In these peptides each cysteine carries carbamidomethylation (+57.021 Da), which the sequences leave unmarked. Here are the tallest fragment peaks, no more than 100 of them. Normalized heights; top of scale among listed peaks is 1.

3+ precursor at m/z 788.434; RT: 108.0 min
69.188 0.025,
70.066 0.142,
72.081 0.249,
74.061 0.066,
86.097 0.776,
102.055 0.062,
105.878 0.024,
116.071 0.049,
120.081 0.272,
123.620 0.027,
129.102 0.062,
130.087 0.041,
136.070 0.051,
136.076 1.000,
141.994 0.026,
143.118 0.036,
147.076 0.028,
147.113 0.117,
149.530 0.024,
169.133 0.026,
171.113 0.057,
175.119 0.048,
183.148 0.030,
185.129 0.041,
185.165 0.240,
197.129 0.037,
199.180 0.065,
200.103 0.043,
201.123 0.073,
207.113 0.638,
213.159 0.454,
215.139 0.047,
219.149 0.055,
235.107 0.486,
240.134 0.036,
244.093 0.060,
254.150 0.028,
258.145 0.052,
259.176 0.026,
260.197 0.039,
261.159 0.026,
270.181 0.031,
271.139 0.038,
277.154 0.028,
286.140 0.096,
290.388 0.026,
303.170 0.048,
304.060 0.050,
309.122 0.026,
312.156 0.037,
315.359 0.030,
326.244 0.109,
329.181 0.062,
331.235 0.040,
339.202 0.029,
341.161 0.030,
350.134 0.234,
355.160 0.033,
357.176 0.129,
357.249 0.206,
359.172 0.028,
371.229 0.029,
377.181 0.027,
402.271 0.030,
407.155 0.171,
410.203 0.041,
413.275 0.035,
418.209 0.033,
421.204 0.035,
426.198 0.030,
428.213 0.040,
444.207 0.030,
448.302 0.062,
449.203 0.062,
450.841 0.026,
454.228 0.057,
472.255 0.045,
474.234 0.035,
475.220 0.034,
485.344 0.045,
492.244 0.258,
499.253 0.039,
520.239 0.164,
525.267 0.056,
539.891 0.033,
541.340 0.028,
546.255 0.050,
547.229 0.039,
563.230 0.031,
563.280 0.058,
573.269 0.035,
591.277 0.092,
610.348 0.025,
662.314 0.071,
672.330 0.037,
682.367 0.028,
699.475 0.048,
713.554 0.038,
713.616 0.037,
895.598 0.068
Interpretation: YADGLAAGAFTSELTPVTLKPIK (prob. 0.99)
PTMs: none
Intensity explained: 68%
Protein's organism: Cryptococcus neoformans
Neutral mass: 2362.280 Da
Residues the ladder does not order: Y1-A2, G8-T15, P16-V17, T18-L19
Marked peaks: y1 +K 147.113; y1^2+ 74.061; y2 +I 260.197; y3 +P 357.249; y4 +K 485.344; y6 +TL 699.475; y8 +PV 895.598; y8^2+ 448.302; b2 +YA 235.107; b3 +D 350.134; b4 +G 407.155; b5 +L 520.239; b6 +A 591.277; b7 +A 662.314; y1-18 129.102; y1-17 130.087; b6-18 573.269; a2 207.113; a5 492.244; a6 563.280; internal-GL-28 143.118; internal-PV-28 169.133; internal-GL 171.113; internal-LA 185.129; internal-PV 197.129; internal-AAG 200.103; internal-VT 201.123; internal-LT 215.139; internal-ADG 244.093; internal-AAGA 271.139; internal-DGL 286.140; internal-ADGL 357.176; internal-GAFT 377.181; P immonium 70.066; V immonium 72.081; L/I immonium 86.097; E immonium 102.055; F immonium 120.081; Y immonium 136.076

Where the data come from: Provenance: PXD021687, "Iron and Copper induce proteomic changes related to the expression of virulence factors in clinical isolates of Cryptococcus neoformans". The material is from Cryptococcus neoformans VNI. Sample conditions: strain: clinical isolate 2807 (VNI); material: cytoplasmic protein extract of yeast cells; medium: minimal medium. Digest: trypsin. Tandem mass spectra were obtained on Q Exactive HF.